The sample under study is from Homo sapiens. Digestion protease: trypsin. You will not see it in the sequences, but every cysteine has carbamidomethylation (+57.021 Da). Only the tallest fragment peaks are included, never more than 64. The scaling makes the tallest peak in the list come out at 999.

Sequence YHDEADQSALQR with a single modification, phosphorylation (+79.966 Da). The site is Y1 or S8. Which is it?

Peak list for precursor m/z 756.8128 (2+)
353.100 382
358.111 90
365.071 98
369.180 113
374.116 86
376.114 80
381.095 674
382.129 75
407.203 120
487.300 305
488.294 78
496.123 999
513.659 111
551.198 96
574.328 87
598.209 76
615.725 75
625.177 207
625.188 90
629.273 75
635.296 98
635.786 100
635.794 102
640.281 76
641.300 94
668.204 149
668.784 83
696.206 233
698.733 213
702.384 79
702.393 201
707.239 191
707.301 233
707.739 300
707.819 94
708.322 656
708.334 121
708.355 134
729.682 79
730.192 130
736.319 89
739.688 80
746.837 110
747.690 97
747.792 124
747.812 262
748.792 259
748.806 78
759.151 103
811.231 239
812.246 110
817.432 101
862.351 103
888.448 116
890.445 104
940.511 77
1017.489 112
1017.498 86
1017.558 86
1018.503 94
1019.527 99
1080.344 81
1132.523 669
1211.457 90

On the basis of b2 at 381.095, b3 at 496.123 and y10 at 1132.523, the site that fits is Y1, not S8. Y1 carries the modification: Y(+79.97)HDEADQSALQR.

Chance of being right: 99%
Fragment annotation:
496.123	b3
381.095	b2
1132.523	y10
353.100	a2
487.300	y4
747.812	parent-H2O²⁺
811.231	b6
696.206	b5
625.177	b4
702.393	y6
668.204	a5
888.448	y8
513.659	b8²⁺
635.794	y11²⁺+i
817.432	y7
635.296	y11²⁺
707.819	parent-H3PO4²⁺
1018.503	y9+i
574.328	y5
1017.498	y9
1080.344	b9-NH3